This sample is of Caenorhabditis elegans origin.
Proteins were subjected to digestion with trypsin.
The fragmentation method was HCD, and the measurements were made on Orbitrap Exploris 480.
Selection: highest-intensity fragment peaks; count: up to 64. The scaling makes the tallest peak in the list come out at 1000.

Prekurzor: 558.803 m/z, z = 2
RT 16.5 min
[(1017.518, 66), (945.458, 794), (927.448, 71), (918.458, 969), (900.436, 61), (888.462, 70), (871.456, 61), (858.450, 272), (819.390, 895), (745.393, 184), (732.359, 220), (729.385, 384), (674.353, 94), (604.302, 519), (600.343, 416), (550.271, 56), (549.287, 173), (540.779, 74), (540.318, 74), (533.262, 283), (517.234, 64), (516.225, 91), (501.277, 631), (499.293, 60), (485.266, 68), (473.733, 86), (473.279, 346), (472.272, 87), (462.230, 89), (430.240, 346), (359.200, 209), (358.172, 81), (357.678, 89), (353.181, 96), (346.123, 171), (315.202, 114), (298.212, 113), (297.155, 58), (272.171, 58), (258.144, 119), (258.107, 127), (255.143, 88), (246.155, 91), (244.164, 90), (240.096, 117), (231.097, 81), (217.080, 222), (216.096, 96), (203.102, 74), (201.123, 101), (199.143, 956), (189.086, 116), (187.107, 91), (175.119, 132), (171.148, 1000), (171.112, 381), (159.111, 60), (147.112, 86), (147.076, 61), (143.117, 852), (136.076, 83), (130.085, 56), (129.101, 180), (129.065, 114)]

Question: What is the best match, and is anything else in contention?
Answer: VVVSQAASEAR - 99%

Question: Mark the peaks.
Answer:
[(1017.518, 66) [y10], (945.458, 794) [unassigned], (927.448, 71) [unassigned], (918.458, 969) [y9], (900.436, 61) [y9-H2O], (888.462, 70) [unassigned], (871.456, 61) [b9], (858.450, 272) [unassigned], (819.390, 895) [y8], (745.393, 184) [unassigned], (732.359, 220) [y7], (729.385, 384) [unassigned], (674.353, 94) [unassigned], (604.302, 519) [y6], (600.343, 416) [unassigned], (550.271, 56) [unassigned], (549.287, 173) [unassigned], (540.779, 74) [unassigned], (540.318, 74) [unassigned], (533.262, 283) [y5], (517.234, 64) [unassigned], (516.225, 91) [unassigned], (501.277, 631) [unassigned], (499.293, 60) [unassigned], (485.266, 68) [unassigned], (473.733, 86) [unassigned], (473.279, 346) [unassigned], (472.272, 87) [unassigned], (462.230, 89) [y4], (430.240, 346) [unassigned], (359.200, 209) [unassigned], (358.172, 81) [y3-NH3], (357.678, 89) [y7-H2O++], (353.181, 96) [unassigned], (346.123, 171) [unassigned], (315.202, 114) [unassigned], (298.212, 113) [b3], (297.155, 58) [unassigned], (272.171, 58) [unassigned], (258.144, 119) [unassigned], (258.107, 127) [unassigned], (255.143, 88) [unassigned], (246.155, 91) [y2], (244.164, 90) [unassigned], (240.096, 117) [unassigned], (231.097, 81) [unassigned], (217.080, 222) [internal SE], (216.096, 96) [internal SQ], (203.102, 74) [unassigned], (201.123, 101) [unassigned], (199.143, 956) [b2], (189.086, 116) [internal SE-CO], (187.107, 91) [internal VS], (175.119, 132) [y1], (171.148, 1000) [a2], (171.112, 381) [unassigned], (159.111, 60) [internal VS-CO], (147.112, 86) [unassigned], (147.076, 61) [unassigned], (143.117, 852) [unassigned], (136.076, 83) [unassigned], (130.085, 56) [unassigned], (129.101, 180) [unassigned], (129.065, 114) [unassigned]]

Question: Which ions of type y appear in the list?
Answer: y1, y2, y4, y5, y6, y7, y8, y9 and y10.

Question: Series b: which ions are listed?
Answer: b2, b3 and b9.

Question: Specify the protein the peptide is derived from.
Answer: Nicotinic receptor-associated protein 4 (nra-4, H2KYE0), residues 290 to 300.